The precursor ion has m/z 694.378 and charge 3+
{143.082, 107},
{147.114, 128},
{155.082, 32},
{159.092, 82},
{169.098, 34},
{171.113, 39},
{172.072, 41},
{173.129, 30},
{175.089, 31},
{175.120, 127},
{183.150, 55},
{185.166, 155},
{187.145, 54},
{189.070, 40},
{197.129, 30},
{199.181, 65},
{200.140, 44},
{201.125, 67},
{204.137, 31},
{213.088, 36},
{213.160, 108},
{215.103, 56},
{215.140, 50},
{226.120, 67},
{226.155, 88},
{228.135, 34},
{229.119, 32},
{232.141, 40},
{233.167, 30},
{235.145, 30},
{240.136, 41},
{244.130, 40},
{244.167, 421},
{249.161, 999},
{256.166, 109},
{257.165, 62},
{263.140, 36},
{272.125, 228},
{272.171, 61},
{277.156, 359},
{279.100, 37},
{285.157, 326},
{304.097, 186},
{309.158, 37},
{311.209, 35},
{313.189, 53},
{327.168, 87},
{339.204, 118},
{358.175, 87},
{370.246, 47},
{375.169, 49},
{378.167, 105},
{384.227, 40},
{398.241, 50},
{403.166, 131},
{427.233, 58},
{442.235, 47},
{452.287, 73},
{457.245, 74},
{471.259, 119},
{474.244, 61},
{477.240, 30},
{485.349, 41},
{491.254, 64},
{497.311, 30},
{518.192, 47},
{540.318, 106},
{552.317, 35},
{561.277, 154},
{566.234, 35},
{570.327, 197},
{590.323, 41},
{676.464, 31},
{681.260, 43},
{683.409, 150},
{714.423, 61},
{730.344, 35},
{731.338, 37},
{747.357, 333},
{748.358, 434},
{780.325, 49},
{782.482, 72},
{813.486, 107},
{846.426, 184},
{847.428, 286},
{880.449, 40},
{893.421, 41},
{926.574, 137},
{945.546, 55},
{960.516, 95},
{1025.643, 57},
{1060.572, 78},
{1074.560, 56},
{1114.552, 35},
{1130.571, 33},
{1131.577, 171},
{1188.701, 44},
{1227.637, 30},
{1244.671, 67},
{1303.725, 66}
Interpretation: YLVDGMVDYVIVNDKIPK [90%]
Mods: none
Formula: C96H153N21O28S
Calculated mass: 2080.0915 Da
Bond coverage: 11 of 17
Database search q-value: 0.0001
Protein: Putative gluconeogenesis factor (KsCSTR_28560, A0A2C9CKJ5)
Taxon: Kuenenia stuttgartiensis
Neutral mass: 2080.112 Da
Assignments: 147.114 is y1; 226.155 is y2-H2O; 244.167 is y2; 249.161 is a2; 272.125 is internal-VDG; 277.156 is b2; 304.097 is internal-DGM; 358.175 is internal-NDK; 378.167 is internal-VDY; 398.241 is y7-H2O++; 403.166 is internal-VDGM; 442.235 is internal-IVND; 457.245 is internal-VNDK; 471.259 is internal-NDKI; 477.240 is internal-VDYV; 485.349 is y4; 491.254 is b4; 714.423 is y6; 813.486 is y7; 893.421 is b8; 926.574 is y8; 1025.643 is y9; 1188.701 is y10; 1303.725 is y11

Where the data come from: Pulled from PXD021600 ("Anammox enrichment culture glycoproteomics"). The study covers Candidatus Kuenenia stuttgartensis and Candidatus Brocadia sapporoensis. The sample: material: enrichment culture biomass. The proteins underwent trypsin digestion. The instrument was Q Exactive, and the fragmentation method was HCD.